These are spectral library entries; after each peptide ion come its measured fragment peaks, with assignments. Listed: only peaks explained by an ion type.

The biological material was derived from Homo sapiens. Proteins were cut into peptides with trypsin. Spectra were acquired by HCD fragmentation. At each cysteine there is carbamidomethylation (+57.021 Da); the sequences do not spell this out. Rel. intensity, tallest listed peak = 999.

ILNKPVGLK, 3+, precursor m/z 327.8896
129.104 677 y1-18
130.088 206 y1-17
147.115 313 y1
199.183 255 a2
254.153 166 internal PVG
260.201 55 y2
317.222 229 y3
321.223 42 y6(2+)
367.238 91 internal PVGL
378.246 358 y7(2+)
416.297 45 y4
426.277 142 y8-17(2+)
434.790 380 y8(2+)
513.347 999 y5
641.443 365 y6
755.488 187 y7
Confidence in the match: 99%

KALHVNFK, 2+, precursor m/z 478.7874
110.072 264 imm. H
120.081 102 imm. F
129.103 999 y1-18
130.087 161 y1-17
147.113 282 y1
183.113 137 b2-17
200.140 107 b2
237.134 78 internal HV
251.150 126 internal LH
294.182 224 y2
295.213 91 b3-18
313.223 92 b3
322.188 174 internal ALH
322.680 134 y5(2+)
332.201 86 b6(2+)
350.219 63 internal LHV
379.222 183 y6(2+)
391.198 64 y3-17
408.225 410 y3
414.741 97 y7(2+)
421.259 75 internal ALHV
433.258 61 b4-17
450.282 143 b4
469.784 95 precursor-18(2+)
470.275 438 precursor-17(2+)
498.245 70 internal HVNF
507.294 380 y4
549.349 109 b5
644.352 542 y5
646.369 114 b6-17
663.395 114 b6
757.435 461 y6
782.469 61 a7
793.438 95 b7-17
810.463 178 b7
828.473 690 y7
Confidence in the match: 99%